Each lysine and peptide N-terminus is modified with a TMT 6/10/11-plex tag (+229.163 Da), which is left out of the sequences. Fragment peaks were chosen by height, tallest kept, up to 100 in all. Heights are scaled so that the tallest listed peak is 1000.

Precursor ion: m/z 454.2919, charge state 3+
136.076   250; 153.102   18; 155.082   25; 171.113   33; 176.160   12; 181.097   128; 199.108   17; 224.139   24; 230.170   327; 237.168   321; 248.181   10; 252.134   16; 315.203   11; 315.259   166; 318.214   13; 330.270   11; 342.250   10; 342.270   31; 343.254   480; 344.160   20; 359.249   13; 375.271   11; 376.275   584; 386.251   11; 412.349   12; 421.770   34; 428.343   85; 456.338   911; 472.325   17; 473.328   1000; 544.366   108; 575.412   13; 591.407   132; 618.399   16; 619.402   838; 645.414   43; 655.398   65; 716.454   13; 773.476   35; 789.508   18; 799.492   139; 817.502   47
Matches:
#1 IIYPTAPK [99%]
Formula: C60[13C]8H111N11[15N]2O15
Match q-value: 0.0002
Organism: Drosophila melanogaster
Fragment ions: 136.076 = imm Y; 171.113 = internal-PT-CO; 181.097 = internal-PT-H2O; 199.108 = internal-PT; 230.170 = cleaved tag; 237.168 = y2^2+; 315.259 = a1; 343.254 = b1; 359.249 = y1-NH3; 376.275 = y1; 428.343 = a2; 456.338 = b2; 473.328 = y2; 544.366 = y3; 591.407 = a3; 619.402 = b3; 645.414 = y4; 716.454 = b4; 789.508 = a5; 799.492 = b5-H2O; 817.502 = b5

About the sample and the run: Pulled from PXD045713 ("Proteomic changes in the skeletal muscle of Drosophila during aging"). The specimen is from Drosophila melanogaster. Recorded for this sample: run type: fraction series; strain: w1118; material: thorax (skeletal muscle), male; mixed conditions: age 1 week and 8 weeks; fraction: 12. Proteins were subjected to digestion with trypsin. MS/MS on Orbitrap Fusion, fragmentation by HCD.